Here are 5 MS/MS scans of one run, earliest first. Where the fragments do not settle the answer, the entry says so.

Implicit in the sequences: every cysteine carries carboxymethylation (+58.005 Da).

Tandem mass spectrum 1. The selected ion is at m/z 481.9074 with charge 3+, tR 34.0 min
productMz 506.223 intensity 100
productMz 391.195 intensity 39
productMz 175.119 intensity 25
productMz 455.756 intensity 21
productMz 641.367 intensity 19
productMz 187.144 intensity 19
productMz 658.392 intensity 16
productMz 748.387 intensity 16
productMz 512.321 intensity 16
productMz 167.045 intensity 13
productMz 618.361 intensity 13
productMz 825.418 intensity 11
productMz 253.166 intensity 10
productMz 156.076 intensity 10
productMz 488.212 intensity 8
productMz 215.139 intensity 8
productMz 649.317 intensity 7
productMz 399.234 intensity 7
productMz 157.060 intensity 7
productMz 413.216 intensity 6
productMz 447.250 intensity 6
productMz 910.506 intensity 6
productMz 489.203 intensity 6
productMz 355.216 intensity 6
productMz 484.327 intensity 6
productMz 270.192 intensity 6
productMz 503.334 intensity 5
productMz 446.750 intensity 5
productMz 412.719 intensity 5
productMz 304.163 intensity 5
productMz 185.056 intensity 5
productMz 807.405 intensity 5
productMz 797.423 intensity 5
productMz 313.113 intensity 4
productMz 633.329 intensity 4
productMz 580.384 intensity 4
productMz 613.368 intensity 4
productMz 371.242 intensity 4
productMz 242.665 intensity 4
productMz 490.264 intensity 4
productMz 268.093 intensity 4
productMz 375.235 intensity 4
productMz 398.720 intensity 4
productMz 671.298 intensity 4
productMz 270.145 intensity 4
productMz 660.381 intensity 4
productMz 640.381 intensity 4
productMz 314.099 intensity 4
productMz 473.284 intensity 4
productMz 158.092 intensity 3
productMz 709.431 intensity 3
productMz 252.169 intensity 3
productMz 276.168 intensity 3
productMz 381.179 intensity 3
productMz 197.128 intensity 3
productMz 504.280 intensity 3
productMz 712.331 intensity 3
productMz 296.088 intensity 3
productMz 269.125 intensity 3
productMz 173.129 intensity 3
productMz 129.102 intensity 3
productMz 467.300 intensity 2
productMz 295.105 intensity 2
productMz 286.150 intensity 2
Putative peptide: IRELED(-18.01)SLDSER, medium; else IRELEDS(-18.01)LDSER, very low
Same sequence; the site is what is uncertain.
Protein match: Paramyosin (MEDL_24660, A0A8S3RM96)
Neutral mass: 1442.700 Da
Peak annotations under the best match: {"y4": 506.223, "y3": 391.195, "y1": 175.119, "b5": 641.367, "b4": 512.321, "internal-D(-18.01)S-H2O": 167.045, "b7": 825.418, "b2-NH3": 253.166, "y4-H2O": 488.212, "b3": 399.234, "internal-D(-18.01)S-CO": 157.060, "b7^2+": 413.216, "y4-NH3": 489.203, "a4": 484.327, "b2": 270.192, "y2": 304.163, "internal-D(-18.01)S": 185.056, "b7-H2O": 807.405, "a7": 797.423, "a5": 613.368, "a3": 371.242, "internal-ED(-18.01)S": 314.099, "y1-NH3": 158.092, "internal-ED(-18.01)S-H2O": 296.088, "y2-H2O": 286.150}

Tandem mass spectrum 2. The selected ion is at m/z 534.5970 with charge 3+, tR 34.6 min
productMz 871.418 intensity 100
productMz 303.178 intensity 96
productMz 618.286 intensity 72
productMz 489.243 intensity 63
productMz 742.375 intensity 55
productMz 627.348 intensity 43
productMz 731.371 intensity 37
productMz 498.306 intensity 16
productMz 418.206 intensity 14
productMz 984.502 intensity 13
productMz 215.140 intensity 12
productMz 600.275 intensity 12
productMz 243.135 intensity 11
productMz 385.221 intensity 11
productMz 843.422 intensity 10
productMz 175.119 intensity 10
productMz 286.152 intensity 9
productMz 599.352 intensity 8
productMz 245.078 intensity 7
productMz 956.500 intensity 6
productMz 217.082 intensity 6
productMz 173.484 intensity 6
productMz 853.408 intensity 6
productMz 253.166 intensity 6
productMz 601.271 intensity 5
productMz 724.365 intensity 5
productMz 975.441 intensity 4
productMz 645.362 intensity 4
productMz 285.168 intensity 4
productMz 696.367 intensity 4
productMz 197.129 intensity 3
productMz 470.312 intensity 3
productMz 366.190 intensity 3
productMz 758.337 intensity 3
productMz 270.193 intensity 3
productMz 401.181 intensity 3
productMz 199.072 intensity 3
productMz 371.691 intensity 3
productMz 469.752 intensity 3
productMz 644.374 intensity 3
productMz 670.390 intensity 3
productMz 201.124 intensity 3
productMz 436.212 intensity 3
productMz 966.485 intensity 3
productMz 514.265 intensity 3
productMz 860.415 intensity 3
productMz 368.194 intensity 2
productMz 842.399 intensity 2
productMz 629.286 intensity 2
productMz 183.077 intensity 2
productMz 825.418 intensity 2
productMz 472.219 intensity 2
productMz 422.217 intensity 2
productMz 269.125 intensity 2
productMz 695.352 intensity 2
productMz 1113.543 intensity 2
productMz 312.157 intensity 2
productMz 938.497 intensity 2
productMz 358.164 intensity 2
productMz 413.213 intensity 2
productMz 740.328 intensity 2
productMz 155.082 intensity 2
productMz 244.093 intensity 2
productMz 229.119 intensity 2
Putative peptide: IRDLEN(+0.98)ELEADQR, high
Intensity explained: 91%
Bonds covered: 11 of 12
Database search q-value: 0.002
Protein match: Paramyosin (MEDL_24660, A0A8S3RM96)
Neutral mass: 1600.769 Da
Peak annotations: {"b7": 871.418, "y2": 303.178, "y5": 618.286, "y4": 489.243, "b6": 742.375, "b5": 627.348, "y6": 731.371, "b4": 498.306, "y3": 418.206, "b8": 984.502, "internal-LE-CO": 215.140, "y5-H2O": 600.275, "internal-LE": 243.135, "b3": 385.221, "a7": 843.422, "y1": 175.119, "y2-NH3": 286.152, "a5": 599.352, "internal-EN(+0.98)": 245.078, "internal-EN(+0.98)-CO": 217.082, "b7-H2O": 853.408, "b2-NH3": 253.166, "b6-H2O": 724.365, "y8": 975.441, "y2-H2O": 285.168, "a4": 470.312, "y6^2+": 366.190, "b2": 270.193, "y3-NH3": 401.181, "b6^2+": 371.691, "internal-DL-CO": 201.124, "b7^2+": 436.212, "b8-H2O": 966.485, "internal-RDLE": 514.265, "y7": 860.415, "b3-NH3": 368.194, "y7-H2O": 842.399, "y4-NH3": 472.219, "b9": 1113.543, "internal-DLE": 358.164, "internal-DQ": 244.093, "internal-DL": 229.119}

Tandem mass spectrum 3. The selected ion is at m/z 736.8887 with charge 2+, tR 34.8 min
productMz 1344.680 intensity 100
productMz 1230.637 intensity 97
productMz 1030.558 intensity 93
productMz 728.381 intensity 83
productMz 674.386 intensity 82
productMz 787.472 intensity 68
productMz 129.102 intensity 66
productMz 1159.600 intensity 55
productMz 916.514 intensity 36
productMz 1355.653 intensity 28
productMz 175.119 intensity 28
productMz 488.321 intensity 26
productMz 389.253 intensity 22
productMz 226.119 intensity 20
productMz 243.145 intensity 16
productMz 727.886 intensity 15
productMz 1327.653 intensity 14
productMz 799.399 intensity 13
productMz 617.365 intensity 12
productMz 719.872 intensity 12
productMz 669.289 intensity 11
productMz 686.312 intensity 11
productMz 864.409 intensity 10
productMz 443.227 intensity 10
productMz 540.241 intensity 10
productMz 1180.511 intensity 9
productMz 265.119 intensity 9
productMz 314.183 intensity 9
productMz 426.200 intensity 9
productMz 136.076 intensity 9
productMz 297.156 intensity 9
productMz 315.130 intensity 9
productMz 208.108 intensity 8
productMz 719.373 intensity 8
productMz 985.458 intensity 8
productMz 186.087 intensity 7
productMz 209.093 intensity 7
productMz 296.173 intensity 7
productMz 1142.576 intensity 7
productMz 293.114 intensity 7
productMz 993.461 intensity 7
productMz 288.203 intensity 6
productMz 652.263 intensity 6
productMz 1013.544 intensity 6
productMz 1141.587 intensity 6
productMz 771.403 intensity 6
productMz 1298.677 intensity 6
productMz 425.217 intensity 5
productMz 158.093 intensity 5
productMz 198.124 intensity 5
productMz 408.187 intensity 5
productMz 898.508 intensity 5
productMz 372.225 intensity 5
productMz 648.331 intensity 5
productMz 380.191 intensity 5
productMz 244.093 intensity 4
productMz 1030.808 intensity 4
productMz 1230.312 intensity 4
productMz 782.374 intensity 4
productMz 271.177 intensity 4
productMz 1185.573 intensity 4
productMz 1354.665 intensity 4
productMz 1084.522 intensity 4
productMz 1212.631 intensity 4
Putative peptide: not identified
Neutral mass: 1471.763 Da

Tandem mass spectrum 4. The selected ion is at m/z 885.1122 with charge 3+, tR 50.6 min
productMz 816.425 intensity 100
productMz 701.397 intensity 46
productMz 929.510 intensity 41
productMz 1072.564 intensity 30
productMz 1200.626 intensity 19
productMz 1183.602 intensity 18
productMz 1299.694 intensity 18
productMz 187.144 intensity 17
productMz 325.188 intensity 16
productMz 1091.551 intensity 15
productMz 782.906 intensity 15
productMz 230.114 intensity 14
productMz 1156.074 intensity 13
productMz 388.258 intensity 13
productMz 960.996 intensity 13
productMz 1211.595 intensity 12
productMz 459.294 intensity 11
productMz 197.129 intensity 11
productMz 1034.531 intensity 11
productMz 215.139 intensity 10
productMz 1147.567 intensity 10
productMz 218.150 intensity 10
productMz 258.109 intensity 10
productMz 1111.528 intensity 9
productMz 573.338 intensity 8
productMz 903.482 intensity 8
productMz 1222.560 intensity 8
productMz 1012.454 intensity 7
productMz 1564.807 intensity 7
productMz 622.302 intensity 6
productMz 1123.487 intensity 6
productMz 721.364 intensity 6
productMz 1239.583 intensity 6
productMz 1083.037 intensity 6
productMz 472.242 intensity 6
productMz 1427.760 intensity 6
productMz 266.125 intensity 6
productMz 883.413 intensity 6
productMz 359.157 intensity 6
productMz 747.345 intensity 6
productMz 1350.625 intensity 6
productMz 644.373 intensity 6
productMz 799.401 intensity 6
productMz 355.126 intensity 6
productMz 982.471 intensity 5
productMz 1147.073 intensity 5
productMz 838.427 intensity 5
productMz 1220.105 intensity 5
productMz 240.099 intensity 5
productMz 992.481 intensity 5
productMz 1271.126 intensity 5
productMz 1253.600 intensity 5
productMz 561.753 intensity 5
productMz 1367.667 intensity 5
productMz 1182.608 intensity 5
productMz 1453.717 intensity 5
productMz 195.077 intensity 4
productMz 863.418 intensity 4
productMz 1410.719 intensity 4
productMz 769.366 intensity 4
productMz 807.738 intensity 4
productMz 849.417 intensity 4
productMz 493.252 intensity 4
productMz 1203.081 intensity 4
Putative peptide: LTQENFDLQHQVQE(+14.02)LDGANAGLAK, fairly high
Intensity explained: 82%
Bonds covered: 19 of 23
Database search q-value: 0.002
Protein match: Paramyosin (MEDL_24660, A0A8S3RM96)
Neutral mass: 2652.315 Da
Peak annotations: {"y9": 816.425, "y8": 701.397, "y10": 929.510, "y11": 1072.564, "y12": 1200.626, "y12-NH3": 1183.602, "y13": 1299.694, "a2": 187.144, "b3-H2O": 325.188, "y20^2+": 1091.551, "y15^2+": 782.906, "internal-TQ": 230.114, "y21^2+": 1156.074, "y4": 388.258, "y18^2+": 960.996, "y22-NH3^2+": 1211.595, "y5": 459.294, "b2-H2O": 197.129, "y19^2+": 1034.531, "b2": 215.139, "y21-NH3^2+": 1147.567, "y2": 218.150, "internal-QE": 258.109, "y6": 573.338, "y17^2+": 903.482, "y15": 1564.807, "y20-NH3^2+": 1083.037, "b4": 472.242, "y14": 1427.760, "internal-QH": 266.125, "internal-TQE": 359.157, "y7": 644.373, "y9-NH3": 799.401, "y21-H2O^2+": 1147.073, "y16-NH3^2+": 838.427, "y22^2+": 1220.105, "internal-QE-H2O": 240.099, "y12-H2O": 1182.608, "b12": 1453.717, "y14-NH3": 1410.719, "internal-QHQV": 493.252}

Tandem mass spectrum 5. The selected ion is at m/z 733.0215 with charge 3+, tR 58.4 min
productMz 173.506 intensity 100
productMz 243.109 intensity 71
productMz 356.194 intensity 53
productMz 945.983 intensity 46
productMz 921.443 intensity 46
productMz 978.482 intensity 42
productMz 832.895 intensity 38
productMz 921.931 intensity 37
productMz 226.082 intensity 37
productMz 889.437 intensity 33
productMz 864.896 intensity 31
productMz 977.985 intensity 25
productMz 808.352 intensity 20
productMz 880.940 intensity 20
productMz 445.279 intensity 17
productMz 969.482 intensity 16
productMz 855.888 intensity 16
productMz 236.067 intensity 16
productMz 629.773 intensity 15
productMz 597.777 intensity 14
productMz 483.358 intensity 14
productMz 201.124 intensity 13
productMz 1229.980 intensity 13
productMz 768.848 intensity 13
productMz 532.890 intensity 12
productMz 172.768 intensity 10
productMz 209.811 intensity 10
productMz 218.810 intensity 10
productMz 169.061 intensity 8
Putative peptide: NQLIIEIDSLQAM(+15.99)NDGLQK + a calcium ion in place of two protons (+37.947 Da) (site open), low
Neutral mass: 2196.043 Da
Peak annotations: {"b2": 243.109, "b3": 356.194, "y17-CH4SO^2+": 945.983, "y16^2+": 921.443, "y17^2+ M+1": 978.482, "y15-CH4SO^2+": 832.895, "b2-NH3": 226.082, "y16-CH4SO^2+": 889.437, "y15^2+": 864.896, "y17^2+": 977.985, "y14^2+": 808.352, "y4": 445.279, "y15-H2O^2+": 855.888, "y11^2+": 629.773, "y11-CH4SO^2+": 597.777, "internal-SL": 201.124}

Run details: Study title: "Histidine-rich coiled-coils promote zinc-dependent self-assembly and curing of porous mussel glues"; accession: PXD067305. The sample was taken from Mytilus edulis. Gel bands reduced with DTT, alkylated with iodoacetic acid, trypsin digested; nano-LC on Acclaim PepMap C18, 3 h 2-35% acetonitrile gradient; Orbitrap Fusion, MS1 120,000 resolution, HCD MS2 at top speed. The proteins underwent trypsin digestion. Acquired on Orbitrap Fusion.